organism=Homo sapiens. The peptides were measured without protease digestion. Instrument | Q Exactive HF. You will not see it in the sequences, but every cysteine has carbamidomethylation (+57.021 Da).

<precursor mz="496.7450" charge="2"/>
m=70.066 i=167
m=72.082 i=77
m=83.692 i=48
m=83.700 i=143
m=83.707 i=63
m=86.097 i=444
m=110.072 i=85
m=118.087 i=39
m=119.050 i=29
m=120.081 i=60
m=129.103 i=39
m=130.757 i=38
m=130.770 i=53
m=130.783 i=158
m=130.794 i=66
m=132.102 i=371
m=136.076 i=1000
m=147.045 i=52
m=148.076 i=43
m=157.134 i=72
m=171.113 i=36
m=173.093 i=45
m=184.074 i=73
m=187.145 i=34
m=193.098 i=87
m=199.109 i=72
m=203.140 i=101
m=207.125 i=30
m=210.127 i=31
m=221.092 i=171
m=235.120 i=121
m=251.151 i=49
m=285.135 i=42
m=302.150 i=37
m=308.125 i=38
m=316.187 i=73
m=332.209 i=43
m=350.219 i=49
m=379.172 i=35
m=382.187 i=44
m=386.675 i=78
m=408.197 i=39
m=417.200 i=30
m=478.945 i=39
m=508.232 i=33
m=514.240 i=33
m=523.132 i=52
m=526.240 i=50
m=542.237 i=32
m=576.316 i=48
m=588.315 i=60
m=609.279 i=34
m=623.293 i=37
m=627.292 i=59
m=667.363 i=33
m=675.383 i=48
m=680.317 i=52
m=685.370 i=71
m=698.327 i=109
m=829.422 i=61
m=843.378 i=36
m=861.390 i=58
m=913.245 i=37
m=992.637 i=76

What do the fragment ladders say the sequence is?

A neutral mass of 991.475 Da follows from the precursor at m/z 496.7450 with charge 2+.

y ions in order from the C-terminus, measured from water plus a proton (19.018):
y1 132.102: +113.084 = L/I
y2 203.140: +71.038 = A
y? 588.315: +385.175 = an open gap
y? 685.370: +97.055 = P
y? 829.422: +144.052 = a gap consistent with G + S
From the end of the y ladder to the whole peptide (MH+): 163.06 = Y

b series | from N-terminus | start H+ (1.007):
b2 221.092: +220.085 = a gap consistent with G + Y
b3 308.125: +87.033 = S
b5 542.237: +234.112 = a gap consistent with A + Y, or F + S, or H + P
b? 861.390: +319.153 = a gap consistent with R + Y
Last b ion to whole peptide (MH+, less water): 113.08 = L/I

From b 221.092, y 829.422 and the neutral mass: 57.02 = G
From b 542.237, y 588.315 and the neutral mass: 137.06 = H
From b 542.237, y 203.140 and the neutral mass: 248.11 = a gap consistent with F + T

Result: YGSPH[gap 248.11]AL, incomplete where a mass is shown. Read L as L or I.

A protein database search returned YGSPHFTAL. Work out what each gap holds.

- FT: calculated 248.116, observed 248.11
Whole peptide: calculated 991.476 Da, measured 991.475.

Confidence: 0.99
Fragment ions:
imm. Y: 136.08
imm. L/I: 86.10
y1: 132.10
b2: 221.09
imm. P: 70.07
internal PH: 235.12
y2: 203.14
a2: 193.10
imm. H: 110.07
b7-H2O²⁺: 386.68
y6: 685.37
y8: 829.42
imm. F: 120.08
y5: 588.32
b8: 861.39
internal TA: 173.09
internal PHF: 382.19
internal HF: 285.14
b3: 308.13
b8-H2O: 843.38
internal GSPH: 379.17
a5: 514.24
y6-H2O: 667.36
b5: 542.24
internal PH-CO: 207.13